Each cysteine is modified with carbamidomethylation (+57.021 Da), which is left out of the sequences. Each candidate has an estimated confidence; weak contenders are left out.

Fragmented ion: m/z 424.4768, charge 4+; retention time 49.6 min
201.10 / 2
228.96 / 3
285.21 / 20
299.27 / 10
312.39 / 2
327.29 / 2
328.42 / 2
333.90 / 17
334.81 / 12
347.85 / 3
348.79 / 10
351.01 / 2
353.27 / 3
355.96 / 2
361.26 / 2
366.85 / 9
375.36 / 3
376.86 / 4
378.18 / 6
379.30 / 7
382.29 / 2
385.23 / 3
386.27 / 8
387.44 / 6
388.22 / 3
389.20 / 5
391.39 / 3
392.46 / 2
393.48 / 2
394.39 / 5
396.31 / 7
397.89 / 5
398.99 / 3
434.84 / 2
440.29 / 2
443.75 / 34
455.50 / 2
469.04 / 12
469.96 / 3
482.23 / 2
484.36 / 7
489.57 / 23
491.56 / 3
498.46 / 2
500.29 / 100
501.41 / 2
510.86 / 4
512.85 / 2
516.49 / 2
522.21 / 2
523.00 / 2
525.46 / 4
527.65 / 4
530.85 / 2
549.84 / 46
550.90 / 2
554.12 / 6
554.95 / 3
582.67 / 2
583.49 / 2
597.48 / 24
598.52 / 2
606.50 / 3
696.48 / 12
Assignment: DIRVLVLDDTNHER 0.99
Modifications: none
Theoretical neutral mass: 1693.8747 Da
Precursor error: +2.0 ppm
Neutral mass: 1693.878 Da
Residues the ladder does not order: D1-R3, D9-R14
Interpreted peaks: y_6(2+) 386.27; y_7(2+) +D 443.75; y_8(2+) +L 500.29; y_8(3+) 333.90; y_9(2+) +V 549.84; b_3 +DIR 385.23; b_4 +V 484.36; b_5 +L 597.48; b_5(2+) 299.27; b_6(2+) +V 348.79; b_6 or b_12(2+) 696.48; b_5 iso1 598.52

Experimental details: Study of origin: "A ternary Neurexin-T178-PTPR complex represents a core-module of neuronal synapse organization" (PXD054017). Species listed for the study: Mus musculus and Rattus norvegicus. Sample conditions: material: brain membrane fraction; treatment: affinity purification with anti-RTN4R; method: Orbitrap Elite, CID top10. The peptides come from proteins digested with trypsin. MS2 resolution: low (0.5 m/z tolerance).